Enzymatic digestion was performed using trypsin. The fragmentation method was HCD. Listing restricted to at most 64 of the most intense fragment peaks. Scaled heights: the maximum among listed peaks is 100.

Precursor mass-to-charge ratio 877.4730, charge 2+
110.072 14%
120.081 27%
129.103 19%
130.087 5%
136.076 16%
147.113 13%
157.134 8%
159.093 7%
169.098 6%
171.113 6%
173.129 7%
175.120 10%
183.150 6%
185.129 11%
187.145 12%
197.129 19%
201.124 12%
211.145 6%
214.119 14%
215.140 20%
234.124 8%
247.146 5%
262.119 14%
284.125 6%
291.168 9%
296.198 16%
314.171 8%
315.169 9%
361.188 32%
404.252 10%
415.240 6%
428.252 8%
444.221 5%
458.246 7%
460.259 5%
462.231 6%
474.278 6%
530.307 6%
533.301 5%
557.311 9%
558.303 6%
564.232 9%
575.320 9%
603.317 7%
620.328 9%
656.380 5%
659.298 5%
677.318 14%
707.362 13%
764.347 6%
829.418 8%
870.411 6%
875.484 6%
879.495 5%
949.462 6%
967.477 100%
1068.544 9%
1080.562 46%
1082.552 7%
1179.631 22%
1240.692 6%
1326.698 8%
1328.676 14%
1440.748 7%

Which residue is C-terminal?
Lysine, i.e. K.

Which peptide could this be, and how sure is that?
LTVNFVLPYSSELSGK (99%)

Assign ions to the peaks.
  120.081 imm(F)
  129.103 y1-H2O
  130.087 y1-NH3
  136.076 imm(Y)
  147.113 y1
  173.129 internal-TV-CO
  183.150 internal-LP-CO
  187.145 a2
  197.129 b2-H2O
  201.124 internal-TV
  211.145 internal-LP
  214.119 internal-VN
  215.140 b2
  234.124 internal-NF-CO
  247.146 internal-FV
  262.119 internal-NF
  291.168 y3
  296.198 b3-H2O
  315.169 internal-TVN
  361.188 internal-VNF
  404.252 y4
  428.252 b4
  460.259 internal-VNFV
  557.311 b5-H2O
  564.232 internal-PYSSE
  575.320 b5
  620.328 y6
  656.380 b6-H2O
  677.318 internal-PYSSEL
  707.362 y7
  949.462 y9-H2O
  967.477 y9
  1080.562 y10
  1179.631 y11
  1326.698 y12
  1440.748 y13

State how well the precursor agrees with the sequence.
Expected m/z 877.4722; deviation +0.9 ppm.

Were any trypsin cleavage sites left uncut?
Count: 0.

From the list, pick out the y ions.
y1, y3, y4, y6, y7, y9, y10, y11, y12 and y13.

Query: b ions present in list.
b2, b4 and b5.